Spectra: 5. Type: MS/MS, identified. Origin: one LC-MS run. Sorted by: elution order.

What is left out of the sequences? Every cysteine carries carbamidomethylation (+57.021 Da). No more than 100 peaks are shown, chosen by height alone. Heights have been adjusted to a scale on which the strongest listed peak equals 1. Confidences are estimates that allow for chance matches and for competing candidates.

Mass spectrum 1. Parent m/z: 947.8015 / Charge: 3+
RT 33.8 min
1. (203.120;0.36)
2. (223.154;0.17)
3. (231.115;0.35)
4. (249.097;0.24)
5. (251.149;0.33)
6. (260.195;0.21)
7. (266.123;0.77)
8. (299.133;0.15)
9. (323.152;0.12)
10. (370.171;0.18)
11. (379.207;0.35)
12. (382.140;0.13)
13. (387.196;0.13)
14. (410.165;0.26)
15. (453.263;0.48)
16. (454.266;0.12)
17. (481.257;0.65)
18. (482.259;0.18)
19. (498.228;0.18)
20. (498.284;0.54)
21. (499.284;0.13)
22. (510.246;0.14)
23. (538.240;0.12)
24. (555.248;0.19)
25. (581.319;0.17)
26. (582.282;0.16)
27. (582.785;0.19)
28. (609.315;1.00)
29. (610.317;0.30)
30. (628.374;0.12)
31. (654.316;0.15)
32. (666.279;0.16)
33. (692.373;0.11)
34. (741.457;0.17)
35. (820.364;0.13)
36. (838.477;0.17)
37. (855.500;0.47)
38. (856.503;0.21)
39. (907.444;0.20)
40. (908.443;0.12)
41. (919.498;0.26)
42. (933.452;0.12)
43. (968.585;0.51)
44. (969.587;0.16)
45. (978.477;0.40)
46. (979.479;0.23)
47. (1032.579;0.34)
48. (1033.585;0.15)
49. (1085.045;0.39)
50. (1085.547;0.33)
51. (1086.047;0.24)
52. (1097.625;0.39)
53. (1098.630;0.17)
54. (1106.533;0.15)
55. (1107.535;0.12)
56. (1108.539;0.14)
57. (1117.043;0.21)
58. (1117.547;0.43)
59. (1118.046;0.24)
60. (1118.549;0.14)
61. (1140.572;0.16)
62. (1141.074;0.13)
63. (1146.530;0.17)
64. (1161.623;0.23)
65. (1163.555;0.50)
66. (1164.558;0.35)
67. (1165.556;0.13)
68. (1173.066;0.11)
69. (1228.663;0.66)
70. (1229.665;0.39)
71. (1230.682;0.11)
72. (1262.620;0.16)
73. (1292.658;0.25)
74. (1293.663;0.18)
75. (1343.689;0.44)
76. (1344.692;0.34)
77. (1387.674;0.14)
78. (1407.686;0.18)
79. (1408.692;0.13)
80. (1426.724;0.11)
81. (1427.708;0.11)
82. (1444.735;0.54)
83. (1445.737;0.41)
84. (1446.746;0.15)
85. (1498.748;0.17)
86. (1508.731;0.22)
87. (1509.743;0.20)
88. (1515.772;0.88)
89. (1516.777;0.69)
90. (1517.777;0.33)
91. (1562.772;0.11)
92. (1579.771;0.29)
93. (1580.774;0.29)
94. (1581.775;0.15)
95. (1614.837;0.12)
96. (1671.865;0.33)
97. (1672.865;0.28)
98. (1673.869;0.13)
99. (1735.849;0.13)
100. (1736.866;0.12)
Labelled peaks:
- y2+, 260.195
- y5+, 692.373
- y7+, 919.498
- y8+, 1032.579
- y9+, 1161.623
- y9++, 581.319
- y10+, 1292.658
- y11+, 1407.686
- y12+, 1508.731
- y13+, 1579.771
- y15+, 1735.849
- y21++, 1117.043
- b2+, 231.115
- b4+, 481.257
- b5+, 609.315
- b9+, 907.444
- b10+, 978.477
- b11+, 1106.533
- b12+, 1163.555
- b12++, 582.282
- b13+, 1262.620
- y5-CH4SO+, 628.374
- y6-CH4SO+, 741.457
- y7-CH4SO+, 855.500
- y8-CH4SO+, 968.585
- y9-CH4SO+, 1097.625
- y10-CH4SO+, 1228.663
- y11-CH4SO+, 1343.689
- y12-CH4SO+, 1444.735
- y13-CH4SO+, 1515.772
- y14-CH4SO+, 1614.837
- y15-CH4SO+, 1671.865
- y21-CH4SO++, 1085.045
- y21-NH3++, 1108.539
- b12-NH3+, 1146.530
- a2+, 203.120
- a4+, 453.263
- int. PSGG, 299.133
- int. QPSG, 370.171
- int. IHQ, 379.207
- int. PSGGAQ, 498.228
- int. MIHQ, 510.246
- a4+ isotope, 454.266
- b4+ isotope, 482.259
- b12++ isotope, 582.785
- b5+ isotope, 610.317
- y7-CH4SO+ isotope, 856.503
- b9+ isotope, 908.443
- y8-CH4SO+ isotope, 969.587
- b10+ isotope, 979.479
- y8+ isotope, 1033.585
- y21-CH4SO++ isotope, 1085.547
- y21-CH4SO++ 2nd isotope, 1086.047
- y9-CH4SO+ isotope, 1098.630
- b11+ isotope, 1107.535
- y21++ isotope, 1117.547
- y21++ 2nd isotope, 1118.046
- y21++ 3rd isotope, 1118.549
- b12+ isotope, 1164.558
- b12+ 2nd isotope, 1165.556
- y10-CH4SO+ isotope, 1229.665
- y10+ isotope, 1293.663
- y11-CH4SO+ isotope, 1344.692
- y11+ isotope, 1408.692
- y12-CH4SO+ isotope, 1445.737
- y12-CH4SO+ 2nd isotope, 1446.746
- y12+ isotope, 1509.743
- y13-CH4SO+ isotope, 1516.777
- y13-CH4SO+ 2nd isotope, 1517.777
- y13+ isotope, 1580.774
- y13+ 2nd isotope, 1581.775
- y15-CH4SO+ isotope, 1672.865
- y15-CH4SO+ 2nd isotope, 1673.869
- y15+ isotope, 1736.866
Possible peptides: {"VMIHQPSGGAQGVATDMEINLREM[Oxidation]LK": "firm"}
Modifications: oxidation on M24; Chemical formula: C119H201N35O39S3; Calculated mass: 2840.3983 Da; Explained intensity: 81%; Bonds covered: 16 of 25; Precursor neutral mass: 2840.383 Da

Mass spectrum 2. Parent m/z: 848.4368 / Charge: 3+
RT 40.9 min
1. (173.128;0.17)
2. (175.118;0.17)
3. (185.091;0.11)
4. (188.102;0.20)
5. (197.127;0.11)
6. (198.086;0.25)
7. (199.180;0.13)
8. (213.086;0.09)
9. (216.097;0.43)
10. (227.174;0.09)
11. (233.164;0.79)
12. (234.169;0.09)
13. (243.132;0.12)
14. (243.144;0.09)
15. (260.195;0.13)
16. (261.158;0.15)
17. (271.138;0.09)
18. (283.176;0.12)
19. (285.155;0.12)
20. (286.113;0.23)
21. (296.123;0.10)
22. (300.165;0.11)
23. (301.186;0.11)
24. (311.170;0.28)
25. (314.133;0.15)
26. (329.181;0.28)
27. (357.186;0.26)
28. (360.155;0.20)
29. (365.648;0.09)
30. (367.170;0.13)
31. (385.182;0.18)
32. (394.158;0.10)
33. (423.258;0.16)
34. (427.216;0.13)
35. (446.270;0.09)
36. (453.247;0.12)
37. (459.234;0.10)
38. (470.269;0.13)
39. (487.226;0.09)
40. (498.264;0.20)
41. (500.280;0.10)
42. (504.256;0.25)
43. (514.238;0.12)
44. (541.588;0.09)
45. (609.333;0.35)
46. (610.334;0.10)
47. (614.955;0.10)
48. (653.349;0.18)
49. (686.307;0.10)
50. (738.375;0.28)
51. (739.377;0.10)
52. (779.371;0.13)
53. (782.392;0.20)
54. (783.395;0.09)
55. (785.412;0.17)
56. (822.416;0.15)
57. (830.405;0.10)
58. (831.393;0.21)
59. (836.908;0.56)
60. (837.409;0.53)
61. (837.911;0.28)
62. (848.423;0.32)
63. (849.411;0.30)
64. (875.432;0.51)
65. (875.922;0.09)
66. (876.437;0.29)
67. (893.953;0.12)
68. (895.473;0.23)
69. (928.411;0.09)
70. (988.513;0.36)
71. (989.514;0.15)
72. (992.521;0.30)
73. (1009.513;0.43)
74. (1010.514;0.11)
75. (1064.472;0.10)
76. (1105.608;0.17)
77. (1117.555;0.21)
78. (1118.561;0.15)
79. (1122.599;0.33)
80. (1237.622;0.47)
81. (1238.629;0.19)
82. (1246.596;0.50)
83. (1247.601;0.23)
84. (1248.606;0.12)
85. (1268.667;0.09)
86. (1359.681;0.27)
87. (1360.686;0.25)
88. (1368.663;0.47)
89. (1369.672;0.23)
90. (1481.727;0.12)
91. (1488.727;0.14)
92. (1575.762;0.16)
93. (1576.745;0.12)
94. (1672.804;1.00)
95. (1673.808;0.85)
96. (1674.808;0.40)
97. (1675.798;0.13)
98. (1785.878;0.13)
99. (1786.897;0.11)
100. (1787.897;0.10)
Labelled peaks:
- y1+, 175.118
- y4+, 446.270
- y5+, 609.333
- y6+, 738.375
- y7+, 875.432
- y8+, 988.513
- y9+, 1117.555
- y10+, 1246.596
- y11+, 1359.681
- y12+, 1488.727
- y13+, 1575.762
- y14+, 1672.804
- y14++, 836.908
- y15+, 1785.878
- b2+, 261.158
- y13-H2O++, 779.371
- b2-H2O+, 243.144
- b3-H2O+, 300.165
- b4-H2O+, 357.186
- a2+, 233.164
- int. GGGV, 271.138
- int. PSE-H2O, 296.123
- int. PSE, 314.133
- int. LPSE, 427.216
- a2+ isotope, 234.169
- y5+ isotope, 610.334
- y6+ isotope, 739.377
- y14++ isotope, 837.409
- y14++ 2nd isotope, 837.911
- y7+ isotope, 876.437
- y8+ isotope, 989.514
- y9+ isotope, 1118.561
- y10+ isotope, 1247.601
- y10+ 2nd isotope, 1248.606
- y11+ isotope, 1360.686
- y14+ isotope, 1673.808
- y14+ 2nd isotope, 1674.808
- y14+ 3rd isotope, 1675.798
- y15+ isotope, 1786.897
- y15+ 2nd isotope, 1787.897
Possible peptides: {"IFGGGGGVILPSEIEELHEYGITR": "firm"}
Modifications: none; Chemical formula: C115H179N29O36; Calculated mass: 2542.3068 Da; Explained intensity: 50%; Bonds covered: 14 of 23; Precursor neutral mass: 2542.289 Da

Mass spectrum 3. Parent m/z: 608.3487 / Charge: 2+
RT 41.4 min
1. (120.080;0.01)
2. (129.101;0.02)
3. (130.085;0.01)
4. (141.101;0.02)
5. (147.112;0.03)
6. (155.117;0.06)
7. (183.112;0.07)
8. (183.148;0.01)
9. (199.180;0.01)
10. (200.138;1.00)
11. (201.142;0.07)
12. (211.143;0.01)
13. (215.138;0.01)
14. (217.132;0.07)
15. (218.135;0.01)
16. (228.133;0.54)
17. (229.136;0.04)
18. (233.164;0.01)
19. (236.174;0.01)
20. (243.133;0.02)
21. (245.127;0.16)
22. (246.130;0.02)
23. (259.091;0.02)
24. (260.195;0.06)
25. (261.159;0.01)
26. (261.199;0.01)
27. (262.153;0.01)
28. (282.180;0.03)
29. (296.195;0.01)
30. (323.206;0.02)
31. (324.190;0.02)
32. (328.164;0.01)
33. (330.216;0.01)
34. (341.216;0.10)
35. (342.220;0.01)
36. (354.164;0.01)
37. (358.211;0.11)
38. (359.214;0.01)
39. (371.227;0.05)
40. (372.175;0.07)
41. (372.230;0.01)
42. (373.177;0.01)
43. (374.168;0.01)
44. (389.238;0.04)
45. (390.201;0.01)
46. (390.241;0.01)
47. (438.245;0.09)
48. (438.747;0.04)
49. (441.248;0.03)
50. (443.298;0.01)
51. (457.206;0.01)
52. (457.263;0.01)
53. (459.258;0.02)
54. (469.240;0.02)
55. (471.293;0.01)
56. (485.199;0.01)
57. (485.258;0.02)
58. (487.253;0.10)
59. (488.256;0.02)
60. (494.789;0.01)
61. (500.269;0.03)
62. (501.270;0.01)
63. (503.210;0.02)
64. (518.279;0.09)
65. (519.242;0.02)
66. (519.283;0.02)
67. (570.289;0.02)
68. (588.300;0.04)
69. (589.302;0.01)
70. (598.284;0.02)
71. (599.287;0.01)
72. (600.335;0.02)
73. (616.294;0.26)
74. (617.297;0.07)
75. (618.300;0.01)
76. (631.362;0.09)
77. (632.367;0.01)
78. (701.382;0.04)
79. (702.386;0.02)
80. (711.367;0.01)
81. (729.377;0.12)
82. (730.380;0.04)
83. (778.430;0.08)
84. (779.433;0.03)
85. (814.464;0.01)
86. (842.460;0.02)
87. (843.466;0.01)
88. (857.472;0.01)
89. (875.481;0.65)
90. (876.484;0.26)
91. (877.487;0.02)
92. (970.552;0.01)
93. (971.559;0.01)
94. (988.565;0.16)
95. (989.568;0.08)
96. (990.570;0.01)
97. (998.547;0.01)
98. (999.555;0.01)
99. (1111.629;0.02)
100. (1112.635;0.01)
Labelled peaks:
- y1+, 147.112
- y2+, 260.195
- y3+, 389.238
- y4+, 518.279
- y5+, 631.362
- y6+, 778.430
- y7+, 875.481
- y7++, 438.245
- y8+, 988.565
- y8++, 494.789
- b2+, 228.133
- b3+, 341.216
- y1-H2O+, 129.101
- y1-NH3+, 130.085
- y3-H2O+, 371.227
- y4-H2O+, 500.269
- y7-H2O+, 857.472
- y8-H2O+, 970.552
- b3-H2O+, 323.206
- b3-NH3+, 324.190
- a2+, 200.138
- int. IP-CO, 183.148
- int. IP, 211.143
- int. IE-CO, 215.138
- int. PF-CO, 217.132
- int. FI-CO, 233.164
- int. IE, 243.133
- int. PF, 245.127
- int. EE, 259.091
- int. FI, 261.159
- int. IEE-H2O, 354.164
- int. IPF, 358.211
- int. IEE, 372.175
- int. FIE, 390.201
- int. IIPF, 471.293
- int. IEEI, 485.258
- int. PFIE, 487.253
- int. FIEE, 519.242
- int. PFIEE, 616.294
- int. PFIEEI, 729.377
- immonium F, 120.080
- a2+ isotope, 201.142
- int. PF-CO isotope, 218.135
- b2+ isotope, 229.136
- int. PF isotope, 246.130
- y2+ isotope, 261.199
- b3+ isotope, 342.220
- int. IPF isotope, 359.214
- y3-H2O+ isotope, 372.230
- int. IEE isotope, 373.177
- y3+ isotope, 390.241
- y7++ isotope, 438.747
- int. PFIE isotope, 488.256
- y4-H2O+ isotope, 501.270
- y4+ isotope, 519.283
- int. PFIEE isotope, 617.297
- int. PFIEE 2nd isotope, 618.300
- y5+ isotope, 632.367
- int. PFIEEI isotope, 730.380
- y6+ isotope, 779.433
- y7+ isotope, 876.484
- y7+ 2nd isotope, 877.487
- y8-H2O+ isotope, 971.559
- y8+ isotope, 989.568
- y8+ 2nd isotope, 990.570
Possible peptides: {"NIIPFIEEIK": "firm"}
Modifications: none; Chemical formula: C58H94N12O16; Calculated mass: 1214.6911 Da; Explained intensity: 89%; Bonds covered: 8 of 9; Precursor neutral mass: 1214.683 Da

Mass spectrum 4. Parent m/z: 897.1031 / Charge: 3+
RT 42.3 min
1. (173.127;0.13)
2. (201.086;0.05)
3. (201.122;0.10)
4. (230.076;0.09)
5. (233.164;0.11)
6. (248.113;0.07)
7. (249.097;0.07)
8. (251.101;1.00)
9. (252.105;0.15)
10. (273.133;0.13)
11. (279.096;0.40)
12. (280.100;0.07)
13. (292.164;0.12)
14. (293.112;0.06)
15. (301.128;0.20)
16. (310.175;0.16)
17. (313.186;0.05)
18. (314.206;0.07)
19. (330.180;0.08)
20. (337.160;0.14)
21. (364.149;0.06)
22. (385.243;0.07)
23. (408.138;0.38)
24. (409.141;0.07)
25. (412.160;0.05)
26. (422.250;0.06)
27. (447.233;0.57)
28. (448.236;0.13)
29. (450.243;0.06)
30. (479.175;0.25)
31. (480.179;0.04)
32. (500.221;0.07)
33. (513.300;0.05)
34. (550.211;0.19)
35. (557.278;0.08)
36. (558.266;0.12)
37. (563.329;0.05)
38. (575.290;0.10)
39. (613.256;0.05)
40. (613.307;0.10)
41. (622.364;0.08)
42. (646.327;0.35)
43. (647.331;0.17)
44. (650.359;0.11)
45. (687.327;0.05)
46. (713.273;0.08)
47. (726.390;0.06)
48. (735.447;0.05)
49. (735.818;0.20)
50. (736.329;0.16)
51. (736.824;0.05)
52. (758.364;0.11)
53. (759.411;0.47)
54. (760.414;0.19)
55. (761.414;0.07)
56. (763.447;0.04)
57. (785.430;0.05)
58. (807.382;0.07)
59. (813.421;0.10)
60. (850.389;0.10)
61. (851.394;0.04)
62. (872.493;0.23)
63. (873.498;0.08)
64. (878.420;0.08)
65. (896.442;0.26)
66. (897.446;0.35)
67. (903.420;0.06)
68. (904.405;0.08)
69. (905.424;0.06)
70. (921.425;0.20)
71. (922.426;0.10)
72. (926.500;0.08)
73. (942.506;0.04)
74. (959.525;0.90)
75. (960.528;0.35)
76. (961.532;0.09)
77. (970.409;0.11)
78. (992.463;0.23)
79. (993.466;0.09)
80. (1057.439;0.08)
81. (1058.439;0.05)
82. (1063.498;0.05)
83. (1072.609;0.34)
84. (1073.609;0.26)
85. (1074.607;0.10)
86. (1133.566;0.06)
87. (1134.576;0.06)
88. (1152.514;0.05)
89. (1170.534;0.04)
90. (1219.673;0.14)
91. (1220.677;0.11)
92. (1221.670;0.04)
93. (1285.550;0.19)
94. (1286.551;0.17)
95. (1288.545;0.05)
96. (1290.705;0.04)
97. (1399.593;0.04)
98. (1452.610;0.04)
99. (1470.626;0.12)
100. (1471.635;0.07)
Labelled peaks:
- y2+, 310.175
- y3+, 447.233
- y4+, 575.290
- y5+, 646.327
- y6+, 759.411
- y7+, 872.493
- y8+, 959.525
- y9+, 1072.609
- y10+, 1219.673
- y11+, 1290.705
- b2+, 279.096
- b3+, 408.138
- b4+, 479.175
- b5+, 550.211
- b6+, 713.273
- b8+, 970.409
- b9+, 1057.439
- b10+, 1170.534
- b11+, 1285.550
- b12+, 1399.593
- b13+, 1470.626
- b13++, 735.818
- y2-H2O+, 292.164
- y4-H2O+, 557.278
- y4-NH3+, 558.266
- y8-NH3+, 942.506
- b10-H2O+, 1152.514
- b13-H2O+, 1452.610
- a2+, 251.101
- int. SL-CO, 173.127
- int. EA, 201.086
- int. SL, 201.122
- int. DN, 230.076
- int. HY-CO, 273.133
- int. YE, 293.112
- int. HY, 301.128
- int. IAQ, 313.186
- int. ISI, 314.206
- int. AQH, 337.160
- int. YEA, 364.149
- int. SIIA, 385.243
- int. IAQH, 450.243
- int. AQHY, 500.221
- a2+ isotope, 252.105
- b2+ isotope, 280.100
- b3+ isotope, 409.141
- y3+ isotope, 448.236
- b4+ isotope, 480.179
- y5+ isotope, 647.331
- y6+ isotope, 760.414
- y6+ 2nd isotope, 761.414
- y7+ isotope, 873.498
- y8+ isotope, 960.528
- y8+ 2nd isotope, 961.532
- b9+ isotope, 1058.439
- y9+ isotope, 1073.609
- y9+ 2nd isotope, 1074.607
- y10+ isotope, 1220.677
- y10+ 2nd isotope, 1221.670
- b11+ isotope, 1286.551
- b13+ isotope, 1471.635
Possible peptides: {"DYEAAYKESLDNAFISIIAQHYK": "firm"}
Modifications: none; Chemical formula: C123H181N29O39; Calculated mass: 2688.3071 Da; Explained intensity: 74%; Bonds covered: 19 of 22; Precursor neutral mass: 2688.287 Da

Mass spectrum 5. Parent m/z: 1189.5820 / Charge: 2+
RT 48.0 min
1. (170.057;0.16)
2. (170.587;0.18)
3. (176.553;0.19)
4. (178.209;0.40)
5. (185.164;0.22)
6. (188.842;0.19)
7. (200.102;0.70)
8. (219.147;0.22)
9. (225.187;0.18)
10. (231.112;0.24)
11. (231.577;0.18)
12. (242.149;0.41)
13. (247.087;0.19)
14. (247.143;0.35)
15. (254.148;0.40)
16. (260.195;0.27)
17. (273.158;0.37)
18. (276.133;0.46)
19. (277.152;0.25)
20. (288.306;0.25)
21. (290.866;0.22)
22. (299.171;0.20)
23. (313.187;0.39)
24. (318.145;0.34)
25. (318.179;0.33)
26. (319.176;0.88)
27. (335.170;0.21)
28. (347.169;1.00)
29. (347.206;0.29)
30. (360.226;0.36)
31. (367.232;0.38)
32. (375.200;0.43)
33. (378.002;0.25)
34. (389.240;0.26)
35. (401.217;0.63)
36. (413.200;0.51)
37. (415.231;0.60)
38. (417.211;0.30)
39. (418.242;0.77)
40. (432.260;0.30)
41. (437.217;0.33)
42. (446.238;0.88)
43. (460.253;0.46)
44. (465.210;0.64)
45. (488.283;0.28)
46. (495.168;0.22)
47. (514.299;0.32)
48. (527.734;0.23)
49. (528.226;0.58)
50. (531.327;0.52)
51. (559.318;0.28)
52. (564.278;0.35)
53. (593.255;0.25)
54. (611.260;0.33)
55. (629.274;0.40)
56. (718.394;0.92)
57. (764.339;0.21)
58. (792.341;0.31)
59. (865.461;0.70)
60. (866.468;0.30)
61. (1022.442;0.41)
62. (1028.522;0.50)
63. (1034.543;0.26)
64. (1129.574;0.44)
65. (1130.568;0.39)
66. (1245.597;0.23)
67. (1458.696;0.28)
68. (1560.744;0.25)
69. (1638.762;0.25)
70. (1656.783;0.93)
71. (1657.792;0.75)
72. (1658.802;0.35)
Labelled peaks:
- y2+, 260.195
- y3+, 389.240
- y6+, 718.394
- y7+, 865.461
- y8+, 1028.522
- y9+, 1129.574
- y12+, 1458.696
- y14+, 1656.783
- b3+, 200.102
- b4+, 347.169
- b5+, 446.238
- b6+, 559.318
- y14-H2O+, 1638.762
- a4+, 319.176
- a5+, 418.242
- a6+, 531.327
- int. GAF, 276.133
- int. AFV, 318.179
- int. FVL, 360.226
- int. GAFV, 375.200
- int. PTVD, 413.200
- int. DDTY, 495.168
- int. PTVDD, 528.226
- int. PTVDDT, 629.274
- y7+ isotope, 866.468
- y9+ isotope, 1130.568
- y14+ isotope, 1657.792
- y14+ 2nd isotope, 1658.802
Possible peptides: {"AGAFVLYPTVDDTYFTLDELK": "firm"}
Modifications: none; Chemical formula: C112H164N22O35; Calculated mass: 2377.1729 Da; Explained intensity: 52%; Bonds covered: 12 of 20; Precursor neutral mass: 2377.149 Da

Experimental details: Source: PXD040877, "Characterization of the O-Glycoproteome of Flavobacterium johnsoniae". Taxon: Flavobacterium johnsoniae UW101. Recorded for this sample: strain: UW101; material: soluble fraction; extract: SDS-PAGE gel bands, trypsin digest. Proteins were cut into peptides with trypsin. The experiment used Orbitrap Fusion Lumos as its mass spectrometer.